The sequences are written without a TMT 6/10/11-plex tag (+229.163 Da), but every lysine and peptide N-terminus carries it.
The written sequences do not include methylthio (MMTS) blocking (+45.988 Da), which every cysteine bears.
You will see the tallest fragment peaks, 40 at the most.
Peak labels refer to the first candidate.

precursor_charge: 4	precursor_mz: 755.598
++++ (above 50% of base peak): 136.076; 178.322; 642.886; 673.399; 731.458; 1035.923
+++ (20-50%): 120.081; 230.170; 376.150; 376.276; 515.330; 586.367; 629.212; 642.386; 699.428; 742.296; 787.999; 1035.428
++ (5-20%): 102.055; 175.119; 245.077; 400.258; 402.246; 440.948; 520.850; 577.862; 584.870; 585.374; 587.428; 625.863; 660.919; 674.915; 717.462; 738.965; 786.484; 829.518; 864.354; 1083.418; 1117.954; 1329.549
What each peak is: 1035.92 [b15^2]; 136.08 [imm(Y)]; 673.40 [y6]; 230.17 [intact tag]; 629.21 [b3]; 742.30 [b4]; 515.33 [y4]; 586.37 [y5]; 786.48 [y7]; 175.12 [y1]; 1083.42 [b7]; 864.35 [b12^2]; 102.06 [imm(E)]; 402.25 [y3]
Peptide: CCTLPEDQ(deam)RLPCVEDYLSAILNR
Conf.: 0.80
Other contenders: CCTLPEDQRLPCVEDYLSAILNR picked at isotope +1 (confidence 0.15)
Either deamidation, or the instrument picked a heavier isotope.
Protein's organism: Mus musculus
Measured neutral mass: 3018.363 Da

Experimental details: The sample was sourced from Mus musculus. The sample: strain: C57BL/6J; material: quadriceps muscle; extract: TiO2 phosphopeptide enrichment (acetyl-lysine flow-through); sex: female; mixed groups: young, aged, aged + Corylin, pooled reference. The protease used was trypsin. The instrument in this experiment was Orbitrap Fusion Lumos.